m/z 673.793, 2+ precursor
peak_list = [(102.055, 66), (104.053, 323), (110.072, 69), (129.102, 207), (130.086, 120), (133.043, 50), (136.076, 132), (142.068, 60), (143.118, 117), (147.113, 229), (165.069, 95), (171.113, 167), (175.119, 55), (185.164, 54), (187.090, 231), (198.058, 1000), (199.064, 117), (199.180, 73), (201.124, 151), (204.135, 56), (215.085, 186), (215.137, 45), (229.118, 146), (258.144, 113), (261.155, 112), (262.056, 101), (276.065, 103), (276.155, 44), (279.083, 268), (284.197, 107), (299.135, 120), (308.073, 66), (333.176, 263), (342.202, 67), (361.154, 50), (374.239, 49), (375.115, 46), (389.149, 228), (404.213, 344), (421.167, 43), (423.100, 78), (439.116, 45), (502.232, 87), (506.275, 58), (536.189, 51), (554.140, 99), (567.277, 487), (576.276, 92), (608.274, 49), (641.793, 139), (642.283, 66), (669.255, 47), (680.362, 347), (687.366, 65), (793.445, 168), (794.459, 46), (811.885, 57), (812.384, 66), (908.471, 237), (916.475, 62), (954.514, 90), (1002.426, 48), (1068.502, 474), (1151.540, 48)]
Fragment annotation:
* 147.113 = y1
* 276.155 = y2
* 333.176 = y3
* 404.213 = y4
* 567.277 = y5
* 680.362 = y6
* 793.445 = y7
* 908.471 = y8
* 1068.502 = y9
* 608.274 = y10++
* 279.083 = b2
* 439.116 = b3
* 554.140 = b4
* 129.102 = y1-H2O
* 130.086 = y1-NH3
* 258.144 = y2-H2O
* 1151.540 = y10-CH4SO
* 576.276 = y10-CH4SO++
* 215.085 = b2-CH4SO
* 375.115 = b3-CH4SO
* 641.793 = parent-CH4SO++
* 201.124 = internal-DI-CO
* 229.118 = internal-DI
* 276.065 = internal-C[+57.0215]D
* 308.073 = internal-M[+15.9949]C[+57.0215]
* 342.202 = internal-DII
* 389.149 = internal-C[+57.0215]DI
* 423.100 = internal-M[+15.9949]C[+57.0215]D
* 502.232 = internal-C[+57.0215]DII
* 102.055 = imm. E
* 104.053 = imm. M
* 133.043 = imm. C(cam)
* 136.076 = imm. Y
First choice: MM[+15.9949]C[+57.0215]DIIYAGEK
Match confidence: 0.95
Other contenders: M[+15.9949]MC[+57.0215]DIIYAGEK, probability 0.05
Modifications: oxidation on M2 and carbamidomethylation on C3; Chemical formula: C56H91N13O19S3; Share of listed intensity explained: 62%; Backbone bonds with an ion: 10 of 10; Species: Homo sapiens; Order not shown by the fragments: none

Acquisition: The biological material was derived from Homo sapiens. Sample details: material: liver tissue; method: LC-MS/MS, Q Exactive HF. Acquired with HCD fragmentation.